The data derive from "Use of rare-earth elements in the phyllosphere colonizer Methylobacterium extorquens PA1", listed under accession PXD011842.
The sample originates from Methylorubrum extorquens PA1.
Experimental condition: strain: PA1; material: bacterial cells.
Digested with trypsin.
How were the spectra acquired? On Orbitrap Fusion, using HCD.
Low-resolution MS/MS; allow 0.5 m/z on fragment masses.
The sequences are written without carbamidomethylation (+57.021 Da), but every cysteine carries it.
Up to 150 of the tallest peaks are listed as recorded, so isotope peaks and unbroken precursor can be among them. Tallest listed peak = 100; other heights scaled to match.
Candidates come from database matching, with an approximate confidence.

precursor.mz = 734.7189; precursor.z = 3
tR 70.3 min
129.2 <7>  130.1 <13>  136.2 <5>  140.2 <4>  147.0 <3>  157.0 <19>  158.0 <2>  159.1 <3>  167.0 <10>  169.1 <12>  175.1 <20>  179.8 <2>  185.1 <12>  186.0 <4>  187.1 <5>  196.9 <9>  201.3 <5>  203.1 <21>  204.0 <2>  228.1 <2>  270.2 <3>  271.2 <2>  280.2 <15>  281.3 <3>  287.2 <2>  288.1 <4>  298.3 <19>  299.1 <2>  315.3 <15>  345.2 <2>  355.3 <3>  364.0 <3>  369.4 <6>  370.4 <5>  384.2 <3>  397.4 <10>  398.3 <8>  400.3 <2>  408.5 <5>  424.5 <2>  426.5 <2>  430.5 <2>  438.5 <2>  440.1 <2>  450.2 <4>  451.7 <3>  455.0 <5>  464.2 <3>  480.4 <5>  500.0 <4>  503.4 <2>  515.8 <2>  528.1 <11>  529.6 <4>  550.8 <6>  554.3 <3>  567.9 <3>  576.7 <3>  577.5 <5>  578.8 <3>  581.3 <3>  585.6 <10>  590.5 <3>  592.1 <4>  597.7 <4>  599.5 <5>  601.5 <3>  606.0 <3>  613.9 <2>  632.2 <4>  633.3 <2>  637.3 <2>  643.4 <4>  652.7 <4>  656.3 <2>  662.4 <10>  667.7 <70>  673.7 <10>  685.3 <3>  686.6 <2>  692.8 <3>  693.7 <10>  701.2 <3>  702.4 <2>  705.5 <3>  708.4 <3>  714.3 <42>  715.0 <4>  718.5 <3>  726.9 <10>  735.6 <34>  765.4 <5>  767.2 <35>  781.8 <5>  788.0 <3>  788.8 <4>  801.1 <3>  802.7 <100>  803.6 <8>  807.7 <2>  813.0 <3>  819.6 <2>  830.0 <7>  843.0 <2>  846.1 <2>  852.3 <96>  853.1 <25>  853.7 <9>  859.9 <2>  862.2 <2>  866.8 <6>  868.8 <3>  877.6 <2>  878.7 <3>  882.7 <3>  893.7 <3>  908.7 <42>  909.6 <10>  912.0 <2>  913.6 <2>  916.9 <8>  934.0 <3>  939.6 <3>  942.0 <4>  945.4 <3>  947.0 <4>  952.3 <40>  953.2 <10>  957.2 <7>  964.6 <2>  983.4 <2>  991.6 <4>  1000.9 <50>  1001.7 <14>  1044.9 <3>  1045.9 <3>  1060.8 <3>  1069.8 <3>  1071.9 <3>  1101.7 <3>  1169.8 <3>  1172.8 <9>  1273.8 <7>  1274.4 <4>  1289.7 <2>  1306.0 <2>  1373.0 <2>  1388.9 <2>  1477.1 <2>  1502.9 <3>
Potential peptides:
- TTPSIVAFTDDGERLVGQPAK (secure)
PTMs: none; Share of listed intensity explained: 47%; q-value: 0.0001; Protein match: Chaperone protein DnaK (dnaK, A9W6R7); Protein positions: 35-55; Protein's organism: Methylorubrum extorquens; Precursor neutral mass: 2201.135 Da
Peak identities: y1-17 = 130.1; y1 = 147.0; a2 = 175.1; b2-18 = 185.1; b2 = 203.1; y3-17 = 298.3; y3 = 315.3; y10^2+ = 528.1; y11^2+ = 585.6; b13^2+ or y19^3+ = 667.7; y13^2+ = 693.7; y14^2+ = 767.2; y15^2+ or b15^2+ = 802.7; y16^2+ or b16^2+ = 852.3; y17^2+ = 908.7; y18^2+ = 952.3; y19^2+ = 1000.9